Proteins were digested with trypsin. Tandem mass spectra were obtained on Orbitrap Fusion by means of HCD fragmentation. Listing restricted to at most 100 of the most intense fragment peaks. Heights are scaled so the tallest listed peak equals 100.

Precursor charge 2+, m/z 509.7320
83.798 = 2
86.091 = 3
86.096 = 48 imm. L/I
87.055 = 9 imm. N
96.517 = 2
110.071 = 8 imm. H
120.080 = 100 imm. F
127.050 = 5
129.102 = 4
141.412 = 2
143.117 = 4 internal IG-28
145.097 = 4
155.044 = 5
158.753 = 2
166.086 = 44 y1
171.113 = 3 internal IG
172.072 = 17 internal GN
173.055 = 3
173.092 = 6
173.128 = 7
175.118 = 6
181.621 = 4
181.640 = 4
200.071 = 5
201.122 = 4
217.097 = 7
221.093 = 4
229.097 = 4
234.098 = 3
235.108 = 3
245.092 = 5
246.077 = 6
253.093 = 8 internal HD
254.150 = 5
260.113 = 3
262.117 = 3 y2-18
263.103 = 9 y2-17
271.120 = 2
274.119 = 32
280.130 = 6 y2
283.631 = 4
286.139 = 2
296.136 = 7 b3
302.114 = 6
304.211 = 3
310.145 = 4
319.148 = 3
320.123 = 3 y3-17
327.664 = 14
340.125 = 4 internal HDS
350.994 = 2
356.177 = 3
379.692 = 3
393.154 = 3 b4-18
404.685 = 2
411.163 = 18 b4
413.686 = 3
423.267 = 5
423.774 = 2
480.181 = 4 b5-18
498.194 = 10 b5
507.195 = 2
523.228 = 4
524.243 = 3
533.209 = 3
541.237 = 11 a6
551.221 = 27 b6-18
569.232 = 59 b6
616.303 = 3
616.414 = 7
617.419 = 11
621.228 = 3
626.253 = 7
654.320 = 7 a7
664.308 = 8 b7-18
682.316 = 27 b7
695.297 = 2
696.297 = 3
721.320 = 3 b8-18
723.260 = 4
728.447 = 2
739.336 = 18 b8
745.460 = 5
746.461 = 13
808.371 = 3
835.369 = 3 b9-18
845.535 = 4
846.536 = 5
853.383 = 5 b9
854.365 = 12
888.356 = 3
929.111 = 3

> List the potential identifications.
1. GTHDSAIGNF | 0.99

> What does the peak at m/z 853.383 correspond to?
Ion b9 is the peak at m/z 853.383: the first 9 residues (GTHDSAIGN), charge 1+.

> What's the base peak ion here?
Ion: imm. F. m/z: 120.080. Corresponds to the immonium ion of phenylalanine.

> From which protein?
Vacuolar-sorting receptor 3 (VSR3, O80977), residues 43 to 52 (not unique: other genes encoding it, 7).